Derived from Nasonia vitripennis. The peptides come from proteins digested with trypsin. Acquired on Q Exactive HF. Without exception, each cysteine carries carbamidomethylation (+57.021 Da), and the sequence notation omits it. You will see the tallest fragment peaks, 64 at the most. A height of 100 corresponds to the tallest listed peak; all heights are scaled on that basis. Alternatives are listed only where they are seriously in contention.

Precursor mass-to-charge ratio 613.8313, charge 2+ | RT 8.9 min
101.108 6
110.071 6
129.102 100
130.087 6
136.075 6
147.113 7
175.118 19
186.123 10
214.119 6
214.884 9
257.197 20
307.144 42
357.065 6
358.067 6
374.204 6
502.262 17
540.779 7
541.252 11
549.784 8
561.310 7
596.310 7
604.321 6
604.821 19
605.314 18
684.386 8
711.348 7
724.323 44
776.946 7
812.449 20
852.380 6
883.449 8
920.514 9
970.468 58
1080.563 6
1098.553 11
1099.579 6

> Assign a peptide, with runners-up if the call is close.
{"KKSATAVAYCK": 0.99}

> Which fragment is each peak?
a1 at 101.108, y1-H2O at 129.102, y1-NH3 at 130.087, immonium Y at 136.075, y1 at 147.113, b2 at 257.197, y2 at 307.144, b10²⁺ at 540.779, y4 at 541.252, y10²⁺ at 549.784, precursor-H2O²⁺ at 604.821, precursor-NH3²⁺ at 605.314, y6 at 711.348, b9 at 920.514, y9 at 970.468, b10 at 1080.563, y10 at 1098.553

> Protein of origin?
Small ribosomal subunit protein uS9 (100680414, A0A7M7GEU6), residues 18 to 28.

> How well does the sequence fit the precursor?
Computed m/z 613.8317, giving -0.7 ppm error.

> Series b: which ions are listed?
b2, b9 and b10.